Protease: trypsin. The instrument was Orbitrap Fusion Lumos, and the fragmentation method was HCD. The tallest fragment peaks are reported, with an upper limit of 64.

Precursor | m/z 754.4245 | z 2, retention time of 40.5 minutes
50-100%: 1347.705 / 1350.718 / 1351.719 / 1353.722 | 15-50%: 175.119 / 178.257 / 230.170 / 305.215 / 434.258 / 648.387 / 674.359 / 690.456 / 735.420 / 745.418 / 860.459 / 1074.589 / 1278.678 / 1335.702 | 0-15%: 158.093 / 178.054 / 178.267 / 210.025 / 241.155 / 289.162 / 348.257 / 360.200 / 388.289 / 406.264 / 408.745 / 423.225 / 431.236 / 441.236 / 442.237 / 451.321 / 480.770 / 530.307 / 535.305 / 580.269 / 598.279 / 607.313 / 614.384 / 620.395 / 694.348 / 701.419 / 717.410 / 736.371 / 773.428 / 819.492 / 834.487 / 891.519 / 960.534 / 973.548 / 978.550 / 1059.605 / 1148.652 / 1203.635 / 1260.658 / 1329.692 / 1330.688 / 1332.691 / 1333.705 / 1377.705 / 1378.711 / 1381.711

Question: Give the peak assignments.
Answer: 175.119 = y1 +R | 289.162 = y3 +GG | 360.200 = y4 +A | 431.236 = y5 +A | 530.307 = y6 +V | 674.359 = y8 +GS | 773.428 = y9 +V | 860.459 = y10 +S | 973.548 = y11 +L | 1074.589 = y12 +T | 434.258 = b1 +(tmtpro)-E | 535.305 = b2 +T | 648.387 = b3 +L | 735.420 = b4 +S | 834.487 = b5 +V | 891.519 = b6 +G | 978.550 = b7 +S | 1148.652 = b9 +VA | 158.093 = y1-NH3 | 717.410 = b4-H2O | 960.534 = b7-H2O | 1059.605 = b8-H2O | 406.264 = a1 | 620.395 = a3 | 745.418 = parent-H2O++ | 305.215 = intact tag

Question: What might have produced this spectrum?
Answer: (tmtpro)-ETLSVGSVAAGGR - 99%

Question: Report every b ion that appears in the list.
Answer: b1, b2, b3, b4, b5, b6, b7 and b9.

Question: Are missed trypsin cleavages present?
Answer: Count: 0.

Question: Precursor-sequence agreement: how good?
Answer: Since the calculated m/z is 754.4236, the error works out to +1.2 ppm.